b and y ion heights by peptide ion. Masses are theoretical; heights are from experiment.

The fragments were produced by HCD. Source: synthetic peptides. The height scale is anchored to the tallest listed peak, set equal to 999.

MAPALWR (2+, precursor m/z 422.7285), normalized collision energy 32
mz 175.119 intens 250 = y1
mz 203.085 intens 130 = b2
mz 321.690 intens 819 = y5^2
mz 361.198 intens 150 = y2
mz 474.282 intens 539 = y3
mz 545.319 intens 969 = y4
mz 642.372 intens 999 = y5
mz 713.409 intens 140 = y6

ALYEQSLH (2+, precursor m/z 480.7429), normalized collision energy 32
mz 156.077 intens 989 = y1
mz 185.128 intens 430 = b2
mz 269.161 intens 290 = y2
mz 307.151 intens 30 = y5^2
mz 348.192 intens 30 = b3
mz 356.193 intens 350 = y3
mz 388.682 intens 100 = y6^2
mz 445.224 intens 30 = y7^2
mz 484.251 intens 330 = y4
mz 613.294 intens 539 = y5
mz 776.357 intens 999 = y6
mz 889.441 intens 30 = y7

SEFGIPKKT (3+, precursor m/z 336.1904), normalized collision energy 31
mz 120.066 intens 100 = y1
mz 217.082 intens 310 = b2
mz 237.158 intens 170 = y4^2
mz 248.160 intens 789 = y2
mz 293.700 intens 20 = y5^2
mz 322.211 intens 30 = y6^2
mz 364.150 intens 40 = b3
mz 376.255 intens 240 = y3
mz 395.745 intens 40 = y7^2
mz 421.172 intens 40 = b4
mz 473.308 intens 999 = y4
mz 586.392 intens 50 = y5
mz 643.414 intens 130 = y6
mz 790.482 intens 10 = y7